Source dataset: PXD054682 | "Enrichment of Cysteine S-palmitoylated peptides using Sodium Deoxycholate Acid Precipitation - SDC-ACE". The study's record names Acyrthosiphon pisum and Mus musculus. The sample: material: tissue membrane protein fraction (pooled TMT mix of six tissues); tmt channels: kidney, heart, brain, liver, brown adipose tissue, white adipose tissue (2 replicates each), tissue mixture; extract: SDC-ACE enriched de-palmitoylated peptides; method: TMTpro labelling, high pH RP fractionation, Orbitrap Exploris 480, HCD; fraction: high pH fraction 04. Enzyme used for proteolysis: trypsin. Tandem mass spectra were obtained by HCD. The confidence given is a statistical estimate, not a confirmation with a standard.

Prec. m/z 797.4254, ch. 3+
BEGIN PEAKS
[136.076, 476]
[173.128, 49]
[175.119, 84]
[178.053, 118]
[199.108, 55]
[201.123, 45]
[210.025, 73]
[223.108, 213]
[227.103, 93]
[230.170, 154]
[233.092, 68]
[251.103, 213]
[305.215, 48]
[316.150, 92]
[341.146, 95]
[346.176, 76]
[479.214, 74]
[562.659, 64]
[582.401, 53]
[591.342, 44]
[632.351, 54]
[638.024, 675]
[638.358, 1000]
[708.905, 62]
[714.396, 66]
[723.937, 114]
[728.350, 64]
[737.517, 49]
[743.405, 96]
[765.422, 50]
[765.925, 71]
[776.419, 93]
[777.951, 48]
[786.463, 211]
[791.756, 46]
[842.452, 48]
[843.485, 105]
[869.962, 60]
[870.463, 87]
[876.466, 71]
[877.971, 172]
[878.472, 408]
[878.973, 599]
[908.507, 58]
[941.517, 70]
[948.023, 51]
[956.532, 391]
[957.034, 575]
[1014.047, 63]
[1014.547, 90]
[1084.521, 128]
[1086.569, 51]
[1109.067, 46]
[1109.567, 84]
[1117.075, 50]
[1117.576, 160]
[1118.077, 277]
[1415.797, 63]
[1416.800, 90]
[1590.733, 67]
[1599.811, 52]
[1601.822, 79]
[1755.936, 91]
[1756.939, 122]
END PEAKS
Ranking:
* YSLDPENPTK(tmtpro)SC(cam)K(tmtpro)SR	0.99
Modifications: a TMTpro tag on K10, carbamidomethylation on C12 and a TMTpro tag on K13 | Calculated monoisotopic mass: 2389.2557 Da | Precursor error: -0.6 ppm | Intensity explained: 38% | Bond coverage: 7 of 14 | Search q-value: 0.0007 | Protein: Large ribosomal subunit protein uL22 (Rpl17, Q9CPR4) | Protein's organism: Mus musculus | Precursor neutral mass: 2389.254 Da | Order taken from the database: Y1-S2, P5-E6, P8-K10, S11-S14
Peak assignments:
BEGIN PEAKS
[136.076, 476] "Y immonium"
[173.128, 49] "n/a"
[175.119, 84] "y1"
[178.053, 118] "n/a"
[199.108, 55] "n/a"
[201.123, 45] "n/a"
[210.025, 73] "n/a"
[223.108, 213] "a2"
[227.103, 93] "n/a"
[230.170, 154] "n/a"
[233.092, 68] "b2-H2O"
[251.103, 213] "b2"
[305.215, 48] "whole tag"
[316.150, 92] "int(SLD)"
[341.146, 95] "int(PEN)"
[346.176, 76] "b3-H2O"
[479.214, 74] "b4"
[562.659, 64] "n/a"
[582.401, 53] "n/a"
[591.342, 44] "n/a"
[632.351, 54] "n/a"
[638.024, 675] "n/a"
[638.358, 1000] "n/a"
[708.905, 62] "n/a"
[714.396, 66] "n/a"
[723.937, 114] "n/a"
[728.350, 64] "n/a"
[737.517, 49] "n/a"
[743.405, 96] "n/a"
[765.422, 50] "n/a"
[765.925, 71] "n/a"
[776.419, 93] "n/a"
[777.951, 48] "y8-NH3²⁺"
[786.463, 211] "y8²⁺"
[791.756, 46] "precursor-NH3³⁺"
[842.452, 48] "n/a"
[843.485, 105] "y9²⁺"
[869.962, 60] "n/a"
[870.463, 87] "n/a"
[876.466, 71] "n/a"
[877.971, 172] "n/a"
[878.472, 408] "int(PTK(tmtpro)SC(cam))"
[878.973, 599] "n/a"
[908.507, 58] "n/a"
[941.517, 70] "y5"
[948.023, 51] "y11-NH3²⁺"
[956.532, 391] "y11²⁺"
[957.034, 575] "y11²⁺ iso1"
[1014.047, 63] "y12²⁺"
[1014.547, 90] "y12²⁺ iso1"
[1084.521, 128] "n/a"
[1086.569, 51] "n/a"
[1109.067, 46] "n/a"
[1109.567, 84] "n/a"
[1117.075, 50] "n/a"
[1117.576, 160] "n/a"
[1118.077, 277] "n/a"
[1415.797, 63] "n/a"
[1416.800, 90] "n/a"
[1590.733, 67] "n/a"
[1599.811, 52] "n/a"
[1601.822, 79] "n/a"
[1755.936, 91] "n/a"
[1756.939, 122] "n/a"
END PEAKS